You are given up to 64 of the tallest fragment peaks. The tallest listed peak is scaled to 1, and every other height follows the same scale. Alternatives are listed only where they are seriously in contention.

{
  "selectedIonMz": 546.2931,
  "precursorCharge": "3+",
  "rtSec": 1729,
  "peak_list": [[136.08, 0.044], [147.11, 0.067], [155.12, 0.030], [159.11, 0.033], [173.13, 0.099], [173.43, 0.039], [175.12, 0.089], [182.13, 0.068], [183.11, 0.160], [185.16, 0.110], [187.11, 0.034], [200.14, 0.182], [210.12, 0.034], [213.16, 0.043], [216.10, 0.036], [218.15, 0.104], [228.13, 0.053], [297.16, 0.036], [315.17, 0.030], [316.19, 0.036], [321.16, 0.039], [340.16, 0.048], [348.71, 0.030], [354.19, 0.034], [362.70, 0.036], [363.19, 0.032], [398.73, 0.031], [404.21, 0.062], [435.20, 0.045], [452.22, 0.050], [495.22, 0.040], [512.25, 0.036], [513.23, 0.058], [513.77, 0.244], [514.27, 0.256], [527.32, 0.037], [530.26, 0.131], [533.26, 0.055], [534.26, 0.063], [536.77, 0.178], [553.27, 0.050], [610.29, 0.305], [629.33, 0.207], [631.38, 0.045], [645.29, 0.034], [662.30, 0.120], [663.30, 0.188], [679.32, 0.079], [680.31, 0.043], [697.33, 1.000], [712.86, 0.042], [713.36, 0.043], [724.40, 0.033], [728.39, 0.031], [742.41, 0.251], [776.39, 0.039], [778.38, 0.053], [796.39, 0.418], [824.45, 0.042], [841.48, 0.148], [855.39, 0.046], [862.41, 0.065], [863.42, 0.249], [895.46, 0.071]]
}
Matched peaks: y1 +R 175.12 | y3 +NY 452.22 | y4 +T 553.27 | y5 +G 610.29 | y6 +S 697.33 | y7 +V 796.39 | y8 +V 895.46 | y13++ 712.86 | b2 +IV 213.16 | b5 +KGE 527.32 | b7 +SQ 742.41 | b8 +V 841.48 | y2-NH3 321.16 | y3-NH3 435.20 | y6-H2O 679.32 | y6-NH3 680.31 | y6-H2O++ 340.16 | y7-H2O 778.38 | b7-H2O 724.40 | b7-H2O++ 362.70 | b7-NH3++ 363.19 | b8-NH3 824.45 | a2 185.16 | int(VS-CO) 159.11 | int(VS) 187.11 | int(QV-CO) 200.14 | int(SQ) 216.10 | int(QV) 228.13 | int(KGE-H2O) 297.16 | int(KGE) 315.17 | Imm-Y 136.08 | y13++ isotope 713.36
Candidates, best first:
1. IVKGESQVVSGTNYR, 0.99
Elemental formula: C70H117N21O24
Calculated mass: 1635.8580 Da
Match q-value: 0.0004
Organism: Beta vulgaris
Neutral mass: 1635.857 Da
Residues whose order the peaks leave open: I1-V2, K3-E5, S6-Q7, N13-Y14

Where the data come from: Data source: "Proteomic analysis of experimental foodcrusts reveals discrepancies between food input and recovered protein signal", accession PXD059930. Salmon, beef fat and beetroot were mixed in 20% steps (21 mixtures), cooked repeatedly in ceramic vessels and the charred foodcrust was sampled after the 1st, 5th and 9th cooking and after 52 days of burial. Proteomics tested how well the recovered proteins reflect the food input. This deposit holds a few food reference runs and a foodcrust run. Digestion protease: trypsin. Mass spectrometer: Orbitrap Fusion. Fragmentation method: HCD.